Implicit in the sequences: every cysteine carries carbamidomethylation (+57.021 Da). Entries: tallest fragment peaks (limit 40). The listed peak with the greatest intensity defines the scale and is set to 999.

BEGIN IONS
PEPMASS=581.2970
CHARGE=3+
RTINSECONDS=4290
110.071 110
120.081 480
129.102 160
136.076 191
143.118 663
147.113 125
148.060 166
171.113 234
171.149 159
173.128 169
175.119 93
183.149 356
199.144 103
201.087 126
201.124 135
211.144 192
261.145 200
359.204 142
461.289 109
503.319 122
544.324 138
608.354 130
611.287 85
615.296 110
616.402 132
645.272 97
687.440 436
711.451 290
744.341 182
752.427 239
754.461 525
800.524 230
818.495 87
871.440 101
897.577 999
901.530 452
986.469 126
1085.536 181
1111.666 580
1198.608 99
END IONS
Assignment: EALTEIVDFLHDPSR, firm
Chemical formula: C77H120N20O26
Error: +0.5 ppm
Bond coverage: 7 of 14
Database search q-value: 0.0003
Order taken from the database: E1-A2, L3-I6, F9-L10, H11-D12, P13-S14
Labelled peaks:
110.071 immonium H
120.081 immonium F
175.119 y1
201.087 b2
359.204 y3
611.287 y5
871.440 b8
986.469 y8
1085.536 y9

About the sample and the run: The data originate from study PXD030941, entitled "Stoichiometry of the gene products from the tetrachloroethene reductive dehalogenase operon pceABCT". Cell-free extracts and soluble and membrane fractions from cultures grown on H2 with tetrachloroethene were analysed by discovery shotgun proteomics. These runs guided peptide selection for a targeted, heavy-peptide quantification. Digestion enzyme: trypsin. Recorded on Orbitrap Exploris 480.